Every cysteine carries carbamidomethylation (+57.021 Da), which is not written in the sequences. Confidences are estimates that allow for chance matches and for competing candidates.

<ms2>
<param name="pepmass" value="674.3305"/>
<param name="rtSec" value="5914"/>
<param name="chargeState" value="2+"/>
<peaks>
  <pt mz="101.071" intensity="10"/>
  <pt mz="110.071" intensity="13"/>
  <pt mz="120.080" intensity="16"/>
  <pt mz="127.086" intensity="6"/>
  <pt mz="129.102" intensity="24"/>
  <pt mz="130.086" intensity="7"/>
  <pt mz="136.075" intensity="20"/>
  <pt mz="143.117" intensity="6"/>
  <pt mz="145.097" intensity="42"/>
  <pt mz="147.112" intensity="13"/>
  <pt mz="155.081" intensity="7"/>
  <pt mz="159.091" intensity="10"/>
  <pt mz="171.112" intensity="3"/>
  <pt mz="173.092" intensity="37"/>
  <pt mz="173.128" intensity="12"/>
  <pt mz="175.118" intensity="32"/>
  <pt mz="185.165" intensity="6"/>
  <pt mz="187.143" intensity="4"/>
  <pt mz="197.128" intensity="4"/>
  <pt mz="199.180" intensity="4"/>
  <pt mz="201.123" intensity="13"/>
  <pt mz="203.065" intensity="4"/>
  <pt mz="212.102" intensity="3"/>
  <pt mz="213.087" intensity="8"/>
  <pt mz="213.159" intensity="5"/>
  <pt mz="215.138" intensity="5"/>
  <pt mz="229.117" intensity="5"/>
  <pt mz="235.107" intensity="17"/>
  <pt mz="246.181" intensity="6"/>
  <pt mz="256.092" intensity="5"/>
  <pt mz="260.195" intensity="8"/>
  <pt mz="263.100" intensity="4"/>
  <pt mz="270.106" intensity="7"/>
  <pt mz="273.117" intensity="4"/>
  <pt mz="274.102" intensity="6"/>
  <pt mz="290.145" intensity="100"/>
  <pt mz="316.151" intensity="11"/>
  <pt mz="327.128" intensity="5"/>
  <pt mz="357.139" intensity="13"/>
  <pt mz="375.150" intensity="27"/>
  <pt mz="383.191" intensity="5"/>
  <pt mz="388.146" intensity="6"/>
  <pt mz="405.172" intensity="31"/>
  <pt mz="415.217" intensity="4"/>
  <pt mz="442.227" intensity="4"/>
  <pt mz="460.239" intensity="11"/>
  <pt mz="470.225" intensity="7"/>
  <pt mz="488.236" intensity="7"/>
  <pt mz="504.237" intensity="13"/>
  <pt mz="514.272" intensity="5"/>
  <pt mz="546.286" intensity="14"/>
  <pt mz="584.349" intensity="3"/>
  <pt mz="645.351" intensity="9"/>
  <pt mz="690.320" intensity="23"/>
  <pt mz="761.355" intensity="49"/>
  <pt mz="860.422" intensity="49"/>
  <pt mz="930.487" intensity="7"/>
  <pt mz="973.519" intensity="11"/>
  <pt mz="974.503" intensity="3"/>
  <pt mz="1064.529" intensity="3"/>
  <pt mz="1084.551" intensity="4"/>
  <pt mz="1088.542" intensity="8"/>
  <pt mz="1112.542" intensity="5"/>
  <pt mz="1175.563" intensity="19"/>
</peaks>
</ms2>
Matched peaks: {"internal VA-CO": 143.117, "a2": 145.097, "b2-H2O": 155.081, "imm(W)": 159.091, "internal VA": 171.112, "b2": 173.092, "y1": 175.118, "internal IV-CO": 185.165, "internal DI-CO": 201.123, "internal SD": 203.065, "internal IV": 213.159, "internal DI": 229.117, "internal ASD-H2O": 256.092, "y2-NH3": 273.117, "internal ASD": 274.102, "y2": 290.145, "internal SDI": 316.151, "b4-H2O": 357.139, "b4": 375.150, "y3-NH3": 388.146, "y3": 405.172, "internal SDIV": 415.217, "a5": 460.239, "b5-H2O": 470.225, "b5": 488.236, "y4": 504.237, "y5": 690.320, "y6": 761.355, "y7": 860.422, "y9": 1088.542, "y10": 1175.563}
Peptide: TASDIVAWVN[Deamidated]DR, probability 0.99
Mods: deamidation on N10
Protein: protein disulfide-isomerase (MEDL_3783, A0A8S3PWP0)
Protein's organism: Mytilus edulis

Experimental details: Origin (species): Mytilus edulis. Experimental condition: material: digestive gland mitochondria; extract: phosphoprotein enrichment; treatment: normoxic control. The proteins had been digested by trypsin. For these measurements the instrument was Q Exactive.